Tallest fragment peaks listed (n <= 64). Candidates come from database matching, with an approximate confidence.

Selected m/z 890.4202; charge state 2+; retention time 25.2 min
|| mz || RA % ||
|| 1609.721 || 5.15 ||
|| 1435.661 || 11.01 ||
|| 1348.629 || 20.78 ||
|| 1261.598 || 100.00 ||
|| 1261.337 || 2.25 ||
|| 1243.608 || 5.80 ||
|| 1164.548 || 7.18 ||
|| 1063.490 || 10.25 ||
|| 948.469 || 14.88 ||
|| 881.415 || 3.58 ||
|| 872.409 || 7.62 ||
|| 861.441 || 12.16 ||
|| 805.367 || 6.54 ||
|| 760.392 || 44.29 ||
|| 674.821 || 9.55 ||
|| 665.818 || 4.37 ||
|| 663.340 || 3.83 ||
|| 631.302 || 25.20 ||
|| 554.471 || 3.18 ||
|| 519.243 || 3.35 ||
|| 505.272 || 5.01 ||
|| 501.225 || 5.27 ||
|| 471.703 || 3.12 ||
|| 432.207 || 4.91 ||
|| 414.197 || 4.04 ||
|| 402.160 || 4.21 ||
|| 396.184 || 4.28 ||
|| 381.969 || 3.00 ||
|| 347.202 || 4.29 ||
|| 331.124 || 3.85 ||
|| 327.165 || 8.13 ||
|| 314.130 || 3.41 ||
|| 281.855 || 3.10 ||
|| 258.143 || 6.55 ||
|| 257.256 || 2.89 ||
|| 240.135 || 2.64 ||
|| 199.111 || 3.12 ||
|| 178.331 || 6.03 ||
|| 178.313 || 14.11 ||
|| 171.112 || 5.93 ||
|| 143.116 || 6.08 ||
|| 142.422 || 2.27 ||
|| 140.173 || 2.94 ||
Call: AVSSSSPTDSTPSASAATR
Match probability: 99%
Mods: none | Elemental formula: C70H118N22O32 | Mass error: -1.3 ppm | Explained intensity: 82% | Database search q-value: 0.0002 | Source protein: Putative cystathionine gamma-synthase (FGENESH: predicted gene_16.105, A0A0K3CQE2) | Residues: 116-134 | Termini: one end was not made by the enzyme
Assignments:
  1261.598 y13+
  760.392 y8+
  631.302 y13++
  1348.629 y14+
  948.469 y10+
  861.441 y9+
  1435.661 y15+
  1063.490 y11+
  674.821 y14++
  327.165 b4-H2O+
  1164.548 y12+
  258.143 b3+
  805.367 y17++
  143.116 a2+
  171.112 b2+
  501.225 b6-H2O+
  1609.721 y17+
  505.272 y5+
  432.207 b5+
  665.818 y14-H2O++
  347.202 y3+
  414.197 b5-H2O+
  663.340 y7+
  881.415 p-H2O++
  519.243 b6+
  240.135 b3-H2O+

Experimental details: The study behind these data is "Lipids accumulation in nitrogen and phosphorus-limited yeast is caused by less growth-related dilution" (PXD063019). The study's record names Yarrowia lipolytica and Rhodotorula toruloides. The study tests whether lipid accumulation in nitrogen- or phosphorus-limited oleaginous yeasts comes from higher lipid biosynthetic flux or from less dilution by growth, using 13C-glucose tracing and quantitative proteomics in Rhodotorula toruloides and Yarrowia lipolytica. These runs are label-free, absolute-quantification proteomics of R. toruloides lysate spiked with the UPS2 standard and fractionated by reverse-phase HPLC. Recorded for this sample: strain: IFO0880; material: cells; method: label-free data-dependent acquisition, Orbitrap Fusion Lumos. Protease: trypsin. Tandem mass spectra were obtained by HCD.